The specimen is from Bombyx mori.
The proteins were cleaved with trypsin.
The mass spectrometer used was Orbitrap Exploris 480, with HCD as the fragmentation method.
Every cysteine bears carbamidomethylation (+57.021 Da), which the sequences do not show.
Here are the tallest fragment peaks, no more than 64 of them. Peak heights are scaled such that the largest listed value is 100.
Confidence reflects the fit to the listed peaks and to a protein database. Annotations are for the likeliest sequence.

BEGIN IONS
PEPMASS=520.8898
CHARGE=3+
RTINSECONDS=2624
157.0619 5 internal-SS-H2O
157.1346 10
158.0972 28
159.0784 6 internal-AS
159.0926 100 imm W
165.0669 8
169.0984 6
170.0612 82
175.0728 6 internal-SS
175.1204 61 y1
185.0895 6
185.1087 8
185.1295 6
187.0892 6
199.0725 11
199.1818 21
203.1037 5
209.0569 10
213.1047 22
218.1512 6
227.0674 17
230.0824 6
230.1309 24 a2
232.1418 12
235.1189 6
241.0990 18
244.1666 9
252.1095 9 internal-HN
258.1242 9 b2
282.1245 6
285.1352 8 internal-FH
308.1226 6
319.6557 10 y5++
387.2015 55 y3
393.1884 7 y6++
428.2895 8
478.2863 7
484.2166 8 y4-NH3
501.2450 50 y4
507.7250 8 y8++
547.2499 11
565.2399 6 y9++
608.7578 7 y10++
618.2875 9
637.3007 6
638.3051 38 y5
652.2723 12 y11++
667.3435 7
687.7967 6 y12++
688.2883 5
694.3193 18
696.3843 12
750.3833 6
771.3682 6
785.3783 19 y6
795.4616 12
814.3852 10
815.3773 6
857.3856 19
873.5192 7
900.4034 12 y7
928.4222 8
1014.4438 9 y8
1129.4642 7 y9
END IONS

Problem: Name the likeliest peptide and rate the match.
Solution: WASSDNDFHNPDR
Reliability: 0.99

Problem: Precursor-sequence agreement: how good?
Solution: The error is +5.5 ppm relative to the theoretical m/z of 520.8869.

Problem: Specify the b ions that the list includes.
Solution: b2.

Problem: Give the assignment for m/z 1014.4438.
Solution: Peak at m/z 1014.4438, assigned y8: the last 8 residues (NDFHNPDR), charge 1+.